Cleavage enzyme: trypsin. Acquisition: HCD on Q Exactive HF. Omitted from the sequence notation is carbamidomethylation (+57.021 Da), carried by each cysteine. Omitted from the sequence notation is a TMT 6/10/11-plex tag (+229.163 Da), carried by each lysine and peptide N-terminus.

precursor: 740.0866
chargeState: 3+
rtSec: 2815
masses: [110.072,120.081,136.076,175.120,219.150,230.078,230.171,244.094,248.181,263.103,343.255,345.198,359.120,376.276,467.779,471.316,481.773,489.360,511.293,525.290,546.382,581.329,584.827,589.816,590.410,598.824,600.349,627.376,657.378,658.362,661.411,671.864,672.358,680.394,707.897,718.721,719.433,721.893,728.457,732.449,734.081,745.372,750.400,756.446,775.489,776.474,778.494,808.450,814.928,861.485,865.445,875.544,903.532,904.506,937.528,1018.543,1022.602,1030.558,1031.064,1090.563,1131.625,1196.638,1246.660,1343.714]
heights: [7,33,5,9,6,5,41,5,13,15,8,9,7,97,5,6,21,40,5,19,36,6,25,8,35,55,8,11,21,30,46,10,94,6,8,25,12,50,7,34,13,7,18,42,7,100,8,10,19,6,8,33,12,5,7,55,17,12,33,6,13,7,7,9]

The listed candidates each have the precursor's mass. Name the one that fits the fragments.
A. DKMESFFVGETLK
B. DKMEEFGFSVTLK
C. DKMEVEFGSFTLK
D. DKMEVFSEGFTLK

A. b and y ions matched in the spectrum: 18 for A, 8 for B, 8 for C and 8 for D.

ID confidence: 99%
Fragment assignments: 120.081 -> immonium F | 230.171 -> intact tag | 345.198 -> b(1) | 376.276 -> y(1) | 481.773 -> b(4)++ | 489.360 -> y(2) | 525.290 -> b(5)++ | 589.816 -> b(6)-H2O++ | 590.410 -> y(3) | 598.824 -> b(6)++ | 672.358 -> b(7)++ | 721.893 -> b(8)++ | 734.081 -> prec-H2O+++ | 750.400 -> b(9)++ | 776.474 -> y(5) | 814.928 -> b(10)++ | 865.445 -> b(11)++ | 875.544 -> y(6) | 937.528 -> y(12)++ | 1022.602 -> y(7) | 1196.638 -> b(6) | 1343.714 -> b(7)